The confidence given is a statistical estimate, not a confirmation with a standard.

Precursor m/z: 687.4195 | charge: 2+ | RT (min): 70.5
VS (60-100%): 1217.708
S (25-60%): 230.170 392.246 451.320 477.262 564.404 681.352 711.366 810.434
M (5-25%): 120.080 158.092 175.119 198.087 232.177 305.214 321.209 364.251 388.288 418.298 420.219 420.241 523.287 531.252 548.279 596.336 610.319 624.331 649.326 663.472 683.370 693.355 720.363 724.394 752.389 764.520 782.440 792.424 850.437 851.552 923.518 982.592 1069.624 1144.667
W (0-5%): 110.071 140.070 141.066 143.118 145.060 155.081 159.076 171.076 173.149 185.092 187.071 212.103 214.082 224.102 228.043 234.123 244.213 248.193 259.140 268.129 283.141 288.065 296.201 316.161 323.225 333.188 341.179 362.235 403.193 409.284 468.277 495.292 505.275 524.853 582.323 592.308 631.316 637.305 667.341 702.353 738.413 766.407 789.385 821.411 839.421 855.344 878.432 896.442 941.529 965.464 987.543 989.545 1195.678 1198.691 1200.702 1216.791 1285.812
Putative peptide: (tmtpro)-SMSTVLK(tmtpro) [likely]; alternatively (tmtpro)-SMSTVIK(tmtpro) [unlikely]
Mass alone cannot separate the I and L versions.
Measured neutral mass: 1372.824 Da
Peak labels (top candidate):
451.320  y1
564.404  y2
663.472  y3
764.520  y4
851.552  y5
982.592  y6
392.246  b1
523.287  b2
610.319  b3
711.366  b4
810.434  b5
923.518  b6
505.275  b2-H2O
592.308  b3-H2O
693.355  b4-H2O
792.424  b5-H2O
364.251  a1
495.292  a2
582.323  a3
683.370  a4
782.440  a5
305.214  cleaved tag

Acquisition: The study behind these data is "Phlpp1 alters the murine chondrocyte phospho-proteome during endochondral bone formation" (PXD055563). Sample source (organism): Mus musculus. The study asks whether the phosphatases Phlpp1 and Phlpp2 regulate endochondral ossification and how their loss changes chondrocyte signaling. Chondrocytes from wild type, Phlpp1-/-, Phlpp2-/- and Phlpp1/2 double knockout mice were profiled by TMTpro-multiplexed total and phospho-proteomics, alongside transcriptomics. Sample details: material: chondrocytes; extract: total protein (unenriched); fraction: 03. The peptides result from digestion with trypsin. Spectrometer: Orbitrap Fusion Lumos.